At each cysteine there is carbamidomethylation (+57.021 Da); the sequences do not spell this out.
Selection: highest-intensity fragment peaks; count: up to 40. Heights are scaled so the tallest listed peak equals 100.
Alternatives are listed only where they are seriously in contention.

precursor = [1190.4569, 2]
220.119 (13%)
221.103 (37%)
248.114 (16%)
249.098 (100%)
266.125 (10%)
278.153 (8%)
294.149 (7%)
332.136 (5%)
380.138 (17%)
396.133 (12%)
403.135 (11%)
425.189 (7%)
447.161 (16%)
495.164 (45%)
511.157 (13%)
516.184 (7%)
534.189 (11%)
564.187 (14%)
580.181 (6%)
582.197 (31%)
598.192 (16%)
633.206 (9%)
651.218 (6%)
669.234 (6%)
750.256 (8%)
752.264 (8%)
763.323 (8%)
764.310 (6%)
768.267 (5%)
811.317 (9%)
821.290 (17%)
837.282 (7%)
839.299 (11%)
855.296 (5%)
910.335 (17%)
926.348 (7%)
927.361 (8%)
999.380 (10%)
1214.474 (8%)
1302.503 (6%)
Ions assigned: 221.103 a2 | 249.098 b2 | 294.149 y2 | 380.138 b3 | 403.135 internal-CNQ | 495.164 b4 | 564.187 b5-H2O | 582.197 b5 | 651.218 b6-H2O | 669.234 b6 | 752.264 b7-H2O | 839.299 b8-H2O | 910.335 b9-H2O | 999.380 b10
Hits:
  (-17.03)-QHMDSSTSAASSSNYCNQM(+15.99)M(+15.99)K - fairly high
Chemical formula: C91H142N28O39S4 | Monoisotopic mass: 2378.8872 Da | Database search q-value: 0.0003 | Protein: Ribonuclease pancreatic (RNASE1, P61823) | Position in protein: 37-57 | Taxon: Bos taurus | Observed mass: 2378.899 Da | Order not shown by the fragments: Q1-H2, T7-A10, S11-M19, M20-K21

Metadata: The biological source of the sample is Homo sapiens. Recorded for this sample: strain: SupT1; material: virion RNA interactome capture eluate (oligo(dT) capture of purified viral particles). For digestion, trypsin was used. The instrument in this experiment was Q Exactive. Where isotope peaks gave a fragment's charge, it was converted to its singly charged m/z.